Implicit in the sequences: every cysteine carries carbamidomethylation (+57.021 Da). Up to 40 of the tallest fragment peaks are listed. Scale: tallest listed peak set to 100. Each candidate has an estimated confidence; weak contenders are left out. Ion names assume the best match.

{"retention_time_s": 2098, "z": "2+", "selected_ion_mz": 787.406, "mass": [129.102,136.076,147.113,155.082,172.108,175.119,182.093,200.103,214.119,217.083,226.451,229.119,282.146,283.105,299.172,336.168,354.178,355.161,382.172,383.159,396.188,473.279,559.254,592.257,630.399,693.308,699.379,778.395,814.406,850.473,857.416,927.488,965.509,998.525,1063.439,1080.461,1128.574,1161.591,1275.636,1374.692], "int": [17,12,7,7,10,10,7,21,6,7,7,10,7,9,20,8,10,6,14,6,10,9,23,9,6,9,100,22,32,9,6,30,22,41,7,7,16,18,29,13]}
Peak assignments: y6 (699.379), y9 (998.525), y7 (814.406), y8 (927.488), y11 (1275.636), b5-NH3 (559.254), parent-H2O^2 (778.395), b2 (200.103), b3 (299.172), y10 (1161.591), y12 (1374.692), immonium Y (136.076), b4-NH3 (396.188), a2 (172.108), int ID (229.119), y1 (175.119), y4 (473.279), b2-H2O (182.093), b3-NH3 (282.146), b8-H2O (857.416), int VN (214.119)
Top hit: QAVNYAIDPEALNR (prob. 99%)
Modified residues: none
Chemical formula: C68H108N20O23
Monoisotopic mass: 1572.7896 Da
Share of listed intensity explained: 70%
Cleavages seen: 9 of 13
Observed mass: 1572.797 Da
Order not fixed by the main ion series: Q1-A2, P9-E10, A11-N13

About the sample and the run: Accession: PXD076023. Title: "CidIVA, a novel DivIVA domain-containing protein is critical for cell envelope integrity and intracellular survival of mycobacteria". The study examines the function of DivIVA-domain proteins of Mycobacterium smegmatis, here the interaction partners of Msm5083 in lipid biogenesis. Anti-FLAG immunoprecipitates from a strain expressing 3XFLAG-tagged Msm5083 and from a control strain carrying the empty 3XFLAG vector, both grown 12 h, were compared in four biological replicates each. Recorded for this sample: organism: Mycobacterium smegmatis; material: cell lysate immunoprecipitate; treatment: anti-FLAG pull-down; time: 12 h growth. The enzyme used for digestion was trypsin. Spectra from orbitrap, fragmentation method HCD.